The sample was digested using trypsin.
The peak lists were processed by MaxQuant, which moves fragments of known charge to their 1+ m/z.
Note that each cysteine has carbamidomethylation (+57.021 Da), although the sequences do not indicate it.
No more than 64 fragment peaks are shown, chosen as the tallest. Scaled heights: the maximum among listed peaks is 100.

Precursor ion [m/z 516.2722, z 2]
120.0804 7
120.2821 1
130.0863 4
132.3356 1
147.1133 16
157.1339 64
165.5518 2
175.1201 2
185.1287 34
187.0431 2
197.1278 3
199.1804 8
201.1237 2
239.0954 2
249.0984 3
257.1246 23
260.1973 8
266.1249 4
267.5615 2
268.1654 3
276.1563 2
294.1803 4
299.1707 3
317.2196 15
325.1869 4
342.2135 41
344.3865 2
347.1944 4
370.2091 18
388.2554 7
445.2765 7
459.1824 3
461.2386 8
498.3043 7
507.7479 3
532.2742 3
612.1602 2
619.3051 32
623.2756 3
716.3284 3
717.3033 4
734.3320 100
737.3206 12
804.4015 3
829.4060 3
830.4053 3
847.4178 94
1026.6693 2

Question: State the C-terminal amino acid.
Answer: Lysine (K).

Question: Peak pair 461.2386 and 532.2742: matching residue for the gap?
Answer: The gap is 71.0356, which matches alanine (A), residue mass 71.0371.

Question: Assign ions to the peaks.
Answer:
- y1+, 147.1133
- y2+, 276.1563
- y3+, 347.1944
- y4+, 461.2386
- y5+, 532.2742
- y6+, 619.3051
- y7+, 734.3320
- y8+, 847.4178
- b2+, 185.1287
- y1-NH3+, 130.0863
- y7-H2O+, 716.3284
- y7-NH3+, 717.3033
- y8-H2O+, 829.4060
- a2+, 157.1339
- ANA internal, 257.1246
- y8-H2O+ 13C, 830.4053

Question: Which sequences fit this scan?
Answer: ALIDSANAEK [0.99]

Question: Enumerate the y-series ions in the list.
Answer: y1, y2, y3, y4, y5, y6, y7 and y8.